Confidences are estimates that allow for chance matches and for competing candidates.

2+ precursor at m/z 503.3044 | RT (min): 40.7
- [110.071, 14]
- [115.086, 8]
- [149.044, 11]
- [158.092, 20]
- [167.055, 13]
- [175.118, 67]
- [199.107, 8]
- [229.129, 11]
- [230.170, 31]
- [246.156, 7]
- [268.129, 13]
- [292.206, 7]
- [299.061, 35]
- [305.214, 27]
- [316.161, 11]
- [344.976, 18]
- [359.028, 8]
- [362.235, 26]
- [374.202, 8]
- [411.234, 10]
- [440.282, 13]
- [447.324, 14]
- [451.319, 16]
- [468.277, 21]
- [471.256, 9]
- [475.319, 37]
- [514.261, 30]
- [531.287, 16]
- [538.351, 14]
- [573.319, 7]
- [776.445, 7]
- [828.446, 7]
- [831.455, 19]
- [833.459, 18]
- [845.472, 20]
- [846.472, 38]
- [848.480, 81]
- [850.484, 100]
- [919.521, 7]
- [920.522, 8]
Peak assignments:
ion	m/z
y1	175.118
y2	246.156
y5	531.287
b1	362.235
b2	475.319
y1-17	158.092
y2-17	229.129
y3-17	316.161
y5-17	514.261
a2	447.324
intact tag	305.214
Peptide: [TMTpro]-GIPTSAR
How sure: 95%
Modifications: a TMTpro tag on the N-terminus; Calculated mass: 1004.5939 Da; Matched intensity: 32%; Cleavages seen: 4 of 6; Organism: Mus musculus; Residues the ladder does not order: P3-S5

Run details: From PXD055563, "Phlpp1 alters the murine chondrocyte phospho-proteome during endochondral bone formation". Sample organism: Mus musculus. The sample: material: chondrocytes; extract: total protein (unenriched); fraction: 02. The enzyme used for digestion was trypsin. Instrument | Orbitrap Fusion Lumos.